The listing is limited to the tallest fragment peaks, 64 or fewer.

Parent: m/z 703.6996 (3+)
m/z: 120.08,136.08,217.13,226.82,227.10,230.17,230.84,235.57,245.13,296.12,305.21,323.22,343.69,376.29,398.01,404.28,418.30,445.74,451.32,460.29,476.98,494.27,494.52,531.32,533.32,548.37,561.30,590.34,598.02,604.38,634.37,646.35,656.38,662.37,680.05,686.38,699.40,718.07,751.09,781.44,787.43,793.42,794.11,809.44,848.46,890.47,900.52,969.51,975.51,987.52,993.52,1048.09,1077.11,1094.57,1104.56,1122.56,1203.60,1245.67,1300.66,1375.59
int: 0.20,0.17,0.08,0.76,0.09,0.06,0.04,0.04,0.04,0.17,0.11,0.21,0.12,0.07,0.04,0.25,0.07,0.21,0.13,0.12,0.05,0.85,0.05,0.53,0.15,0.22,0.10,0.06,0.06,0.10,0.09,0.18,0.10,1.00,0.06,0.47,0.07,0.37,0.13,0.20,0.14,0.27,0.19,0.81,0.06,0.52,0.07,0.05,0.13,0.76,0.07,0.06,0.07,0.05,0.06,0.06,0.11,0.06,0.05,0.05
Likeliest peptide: (tmtpro)-VEEFPSEPPFDGVISR, very high
Mods: a TMTpro tag on the N-terminus
Chemical formula: C90[13C]7H146N20[15N]2O30
Monoisotopic mass: 2108.0751 Da
Precursor mass error: +0.9 ppm
Cleavages seen: 11 of 15
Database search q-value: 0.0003
Observed mass: 2108.077 Da
Order taken from the database: G12-R16
Peaks accounted for: 120.08 is immonium F, 227.10 is internal EP, 245.13 is y2-NH3+, 305.21 is tag ion, 376.29 is a1+, 404.28 is b1+, 445.74 is y8++, 494.27 is y9++, 531.32 is y5+, 533.32 is b2+, 634.37 is a3+, 646.35 is y6+, 662.37 is b3+, 781.44 is a4+, 793.42 is y7+, 809.44 is b4+, 890.47 is y8+, 969.51 is y9-H2O+, 975.51 is b6-H2O+, 987.52 is y9+, 993.52 is b6+, 1094.57 is a7+, 1104.56 is b7-H2O+, 1122.56 is b7+, 1203.60 is y11+, 1300.66 is y12+

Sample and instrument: The digestion used trypsin. Acquisition was done on Orbitrap Fusion Lumos.